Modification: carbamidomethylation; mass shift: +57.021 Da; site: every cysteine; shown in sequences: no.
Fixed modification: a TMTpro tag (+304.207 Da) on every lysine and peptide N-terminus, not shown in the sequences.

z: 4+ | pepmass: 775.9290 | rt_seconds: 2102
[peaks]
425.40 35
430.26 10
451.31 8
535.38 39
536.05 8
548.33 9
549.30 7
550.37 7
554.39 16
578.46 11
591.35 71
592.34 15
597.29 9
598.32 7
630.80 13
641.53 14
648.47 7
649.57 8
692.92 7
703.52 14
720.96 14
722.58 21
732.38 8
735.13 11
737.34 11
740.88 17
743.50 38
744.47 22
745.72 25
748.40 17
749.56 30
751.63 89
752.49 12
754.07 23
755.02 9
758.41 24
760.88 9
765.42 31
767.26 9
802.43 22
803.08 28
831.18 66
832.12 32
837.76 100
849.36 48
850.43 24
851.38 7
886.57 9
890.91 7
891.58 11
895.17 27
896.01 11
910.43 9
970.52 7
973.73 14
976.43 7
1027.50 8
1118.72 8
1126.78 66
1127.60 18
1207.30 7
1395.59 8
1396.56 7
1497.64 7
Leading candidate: ASGAPPGGQQR(cit)QGPPQKPPGPAGPTR
Conf.: likely
Observed mass: 3099.687 Da
Assigned peaks:
ion	m/z
y9^2	425.40
y4	430.26
y13^3	535.38
y14^3	554.39
b10^2	578.46
b4	591.35
b4 M+1	592.34
y15^3	597.29
y10^2	641.53
y16^3	649.57
b12^2	720.96
b13^2	749.56
b17^3	751.63
y12^2 or y19^3	754.07
y13^2	802.43
y14^2	831.18
y22^3 or b15-H2O^2	837.76
y9	849.36
y9 M+1	850.43
y15^2	895.17
b16^2 or b23^3	910.43
y16^2	973.73
b25^3	976.43
b9	1027.50
b17^2	1126.78
y21^2	1207.30
b13	1497.64

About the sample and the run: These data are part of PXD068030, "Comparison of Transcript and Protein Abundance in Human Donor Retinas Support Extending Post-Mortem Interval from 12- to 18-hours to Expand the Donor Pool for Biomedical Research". The origin of the sample is Homo sapiens. Experimental condition: material: retina (macular punch inferior to fovea); mixed in multiplex: post-mortem interval 12 h and 18 h, 7 donors; fraction: high pH fraction 23% acetonitrile. Proteins were cut into peptides with trypsin. Fragment spectra were generated by CID and measured on Orbitrap Eclipse. Fragment m/z values are accurate only to about 0.5.